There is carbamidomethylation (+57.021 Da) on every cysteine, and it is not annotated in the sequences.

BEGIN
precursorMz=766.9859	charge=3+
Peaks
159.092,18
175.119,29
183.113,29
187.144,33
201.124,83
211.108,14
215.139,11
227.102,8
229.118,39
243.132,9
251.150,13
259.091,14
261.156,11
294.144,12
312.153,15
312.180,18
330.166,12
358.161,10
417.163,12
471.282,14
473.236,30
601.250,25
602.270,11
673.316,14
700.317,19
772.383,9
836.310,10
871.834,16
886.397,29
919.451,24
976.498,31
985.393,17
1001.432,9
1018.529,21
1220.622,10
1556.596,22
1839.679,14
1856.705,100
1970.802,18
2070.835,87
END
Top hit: EVTINADTTCGNDWVCEHR, carrying a sodium ion in place of a proton (+21.982 Da) at an undetermined site
How sure: 90%
Peak labels: Imm-W (159.092); y(1) (175.119); int(TI-CO) (187.144); a(2) (201.124); b(2)-H2O (211.108); int(TI) (215.139); b(2) (229.118); b(3)-H2O (312.153); y(2) (312.180); b(3) (330.166); y(4) (601.250); y(5) (700.317); y(13)++ (836.310); y(14)++ (871.834); y(6) (886.397); y(16)++ (985.393); y(7) (1001.432); y(15)-NH3 (1839.679); y(15) (1856.705); y(17) (2070.835)

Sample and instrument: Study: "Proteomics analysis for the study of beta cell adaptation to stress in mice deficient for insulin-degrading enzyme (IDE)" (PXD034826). In terms of species, the sample is from Mus musculus. The sample: strain: NOD; material: pancreatic islets. Proteolysis was carried out with trypsin. Tandem mass spectra were obtained on timsTOF. Fragments with a clear isotope pattern were recalculated as singly charged ions.